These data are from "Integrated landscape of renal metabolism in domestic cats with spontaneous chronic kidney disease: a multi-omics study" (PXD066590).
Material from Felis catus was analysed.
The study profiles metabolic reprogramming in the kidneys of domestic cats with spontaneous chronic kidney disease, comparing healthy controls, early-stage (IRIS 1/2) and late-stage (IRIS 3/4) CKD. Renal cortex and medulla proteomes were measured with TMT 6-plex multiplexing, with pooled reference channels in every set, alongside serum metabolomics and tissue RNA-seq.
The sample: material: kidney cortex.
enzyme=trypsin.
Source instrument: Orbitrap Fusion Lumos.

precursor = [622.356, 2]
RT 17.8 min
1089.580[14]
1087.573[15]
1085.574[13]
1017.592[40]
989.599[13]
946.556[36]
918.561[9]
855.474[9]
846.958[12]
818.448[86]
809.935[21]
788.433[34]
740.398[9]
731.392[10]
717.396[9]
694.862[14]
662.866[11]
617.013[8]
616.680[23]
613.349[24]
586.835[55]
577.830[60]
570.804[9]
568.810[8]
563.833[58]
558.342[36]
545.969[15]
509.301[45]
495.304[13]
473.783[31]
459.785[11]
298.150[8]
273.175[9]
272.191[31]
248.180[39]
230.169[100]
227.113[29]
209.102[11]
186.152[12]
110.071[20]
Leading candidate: (+229.16)-K(+229.16)ETEAHA - fairly confident, 85% or anything else - doubtful, 15%
Modifications: a TMT 6/10/11-plex tag on the N-terminus and a TMT 6/10/11-plex tag on K1; Molecular formula: C48[13C]8H92N12[15N]2O17; Theoretical neutral mass: 1242.6974 Da; Intensity explained: 42%; Bond coverage: 3 of 6; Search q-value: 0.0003; Protein: Carbonic anhydrase (CA12, A0ABI7ZJ38); Taxon: Felis catus; Order taken from the database: K1-E4
Matched peaks: imm H = 110.071 | y2-18 = 209.102 | y2 = 227.113 | tag ion = 230.169 | y3 = 298.150 | b4(2+) = 473.783 | b5(2+) = 509.301 | b6(2+) = 577.830 | p-18(2+) = 613.349 | a4 = 918.561 | b4 = 946.556 | a5 = 989.599 | b5 = 1017.592